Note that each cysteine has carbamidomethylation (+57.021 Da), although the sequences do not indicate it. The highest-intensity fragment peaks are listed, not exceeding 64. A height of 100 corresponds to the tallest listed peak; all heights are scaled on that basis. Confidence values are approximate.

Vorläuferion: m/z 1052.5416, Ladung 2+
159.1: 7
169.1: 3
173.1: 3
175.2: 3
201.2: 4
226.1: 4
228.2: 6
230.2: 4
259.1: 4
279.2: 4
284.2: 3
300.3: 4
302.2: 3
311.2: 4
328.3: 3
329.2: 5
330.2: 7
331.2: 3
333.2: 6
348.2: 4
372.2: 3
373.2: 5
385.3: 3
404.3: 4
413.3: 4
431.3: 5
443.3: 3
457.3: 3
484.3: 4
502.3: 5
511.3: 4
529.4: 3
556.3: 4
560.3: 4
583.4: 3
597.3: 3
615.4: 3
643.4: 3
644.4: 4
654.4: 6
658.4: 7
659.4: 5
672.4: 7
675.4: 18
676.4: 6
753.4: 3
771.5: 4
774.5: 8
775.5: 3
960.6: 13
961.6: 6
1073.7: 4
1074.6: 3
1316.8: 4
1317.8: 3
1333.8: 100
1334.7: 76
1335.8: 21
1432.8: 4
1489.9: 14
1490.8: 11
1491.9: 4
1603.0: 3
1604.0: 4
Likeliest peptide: ATAEELGVPYLGEVPFQQR
Confidence: confident
Mods: none
Chemical formula: C95H146N24O30
Monoisotopic mass: 2103.0637 Da
Mass error: +2.4 ppm
Intensity explained: 71%
Cleavages seen: 12 of 18
Organism: Trypanosoma brucei
Fragment ions: 175.2 -> y_1 | 431.3 -> y_3 | 675.4 -> y_5 | 774.5 -> y_6 | 960.6 -> y_8 | 1073.7 -> y_9 | 1333.8 -> y_11 | 1432.8 -> y_12 | 1489.9 -> y_13 | 1603.0 -> y_14 | 173.1 -> b_2 | 373.2 -> b_4 | 502.3 -> b_5 | 615.4 -> b_6 | 672.4 -> b_7 | 771.5 -> b_8 | 413.3 -> y_3-H2O | 560.3 -> y_4-H2O | 1316.8 -> y_11-NH3 | 226.1 -> b_3-H2O | 484.3 -> b_5-H2O | 597.3 -> b_6-H2O | 654.4 -> b_7-H2O | 753.4 -> b_8-H2O | 644.4 -> a_7 | 676.4 -> y_5 M+1 | 775.5 -> y_6 M+1 | 961.6 -> y_8 M+1 | 1074.6 -> y_9 M+1 | 1317.8 -> y_11-NH3 M+1 | 1334.7 -> y_11 M+1 | 1490.8 -> y_13 M+1 | 1604.0 -> y_14 M+1

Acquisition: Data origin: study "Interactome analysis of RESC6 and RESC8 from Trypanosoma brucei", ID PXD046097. The biological material was derived from Trypanosoma brucei. Biotin labelling (100 µM, 20 min), mitochondrial isolation, streptavidin bead pulldown, SDS-aided on-bead precipitation and trypsin digestion; nano-LC on a 65 cm CSH C18 column, Orbitrap Fusion Lumos, DDA with HCD and ion trap MS2. Experimental condition: strain: procyclic form 29-13; material: mitochondrial extract; extract: streptavidin pulldown of biotinylated proteins; genotype: RESC8-TurboID, RESC14 RNAi. The peptides result from digestion with trypsin. Acquisition details: instrument Orbitrap Fusion Lumos, fragmentation HCD. Expect fragment mass errors of up to 0.5 m/z.